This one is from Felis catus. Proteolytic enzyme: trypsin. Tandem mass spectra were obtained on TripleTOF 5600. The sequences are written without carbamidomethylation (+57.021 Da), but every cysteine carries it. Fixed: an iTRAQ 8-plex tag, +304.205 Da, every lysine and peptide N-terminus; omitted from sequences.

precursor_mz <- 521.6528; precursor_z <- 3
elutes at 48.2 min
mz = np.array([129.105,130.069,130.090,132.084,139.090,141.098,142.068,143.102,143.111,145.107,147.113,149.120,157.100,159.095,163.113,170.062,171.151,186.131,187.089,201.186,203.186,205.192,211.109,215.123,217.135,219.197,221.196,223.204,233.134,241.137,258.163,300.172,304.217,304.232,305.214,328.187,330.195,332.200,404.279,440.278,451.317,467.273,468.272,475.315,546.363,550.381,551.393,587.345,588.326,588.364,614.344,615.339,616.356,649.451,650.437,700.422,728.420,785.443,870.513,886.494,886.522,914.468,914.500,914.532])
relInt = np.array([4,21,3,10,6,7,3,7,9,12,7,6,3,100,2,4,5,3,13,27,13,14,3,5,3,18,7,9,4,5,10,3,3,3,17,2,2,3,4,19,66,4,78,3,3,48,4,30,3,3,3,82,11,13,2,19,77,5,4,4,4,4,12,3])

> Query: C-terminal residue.
Lysine (K)

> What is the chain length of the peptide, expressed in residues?
It has 7 residues.

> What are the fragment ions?
y1+ +K	451.32
y2+ +V	550.38
y3+ +V	649.45
b1+ +Y	468.27
b2+ +F	615.34
b3+ +L	728.42
b4+ +W	914.50
a1+	440.28
a2+	587.35
a3+	700.42

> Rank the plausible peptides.
* YFLWVVK	almost certain

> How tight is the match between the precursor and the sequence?
The mass error is -7.4 ppm, as the calculated m/z is 521.6567.

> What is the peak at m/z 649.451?
Ion y3+ is the peak at m/z 649.451: the last 3 residues (VVK), charge 1+.

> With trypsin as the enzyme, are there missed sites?
No, none.